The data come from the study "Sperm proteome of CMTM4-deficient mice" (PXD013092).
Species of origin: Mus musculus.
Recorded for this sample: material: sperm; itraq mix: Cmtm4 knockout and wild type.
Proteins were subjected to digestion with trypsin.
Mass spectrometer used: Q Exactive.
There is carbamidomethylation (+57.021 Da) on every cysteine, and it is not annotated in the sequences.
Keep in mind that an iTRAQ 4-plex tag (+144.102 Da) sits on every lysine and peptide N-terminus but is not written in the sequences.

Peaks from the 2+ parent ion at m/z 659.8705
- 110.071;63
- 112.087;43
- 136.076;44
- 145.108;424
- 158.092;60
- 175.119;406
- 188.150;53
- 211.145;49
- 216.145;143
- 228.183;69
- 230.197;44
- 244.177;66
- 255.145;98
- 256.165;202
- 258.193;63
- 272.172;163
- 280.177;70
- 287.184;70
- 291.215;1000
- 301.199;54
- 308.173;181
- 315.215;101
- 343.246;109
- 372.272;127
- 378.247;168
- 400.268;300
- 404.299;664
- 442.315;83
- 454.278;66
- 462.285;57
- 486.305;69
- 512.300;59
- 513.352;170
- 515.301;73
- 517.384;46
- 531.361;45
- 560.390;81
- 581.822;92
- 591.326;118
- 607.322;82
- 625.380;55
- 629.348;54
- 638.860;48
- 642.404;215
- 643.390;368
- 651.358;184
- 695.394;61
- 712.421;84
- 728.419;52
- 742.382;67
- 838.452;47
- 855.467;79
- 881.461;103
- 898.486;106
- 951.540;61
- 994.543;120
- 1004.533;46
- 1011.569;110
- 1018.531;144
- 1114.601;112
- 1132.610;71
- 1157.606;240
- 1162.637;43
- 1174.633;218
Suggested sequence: YLGEQGVRPR
ID confidence: 98%
PTMs: only the fixed ones; Molecular formula: C55[13C]3H95N18[15N]O16; Theoretical neutral mass: 1317.7275 Da; Precursor mass error: -0.8 ppm; Bonds covered: 5 of 9; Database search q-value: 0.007; Order taken from the database: G3-E4, Q5-R8
Fragment annotation: 112.087: Imm-R-NH3, 136.076: Imm-Y, 145.108: cleaved tag, 158.092: y1-NH3, 175.119: y1, 255.145: y2-NH3, 272.172: y2, 280.177: a1, 308.173: b1, 607.322: b4, 651.358: precursor-NH3 2+, 695.394: y6-NH3, 712.421: y6, 881.461: y8-NH3, 898.486: y8, 994.543: y9-NH3, 1011.569: y9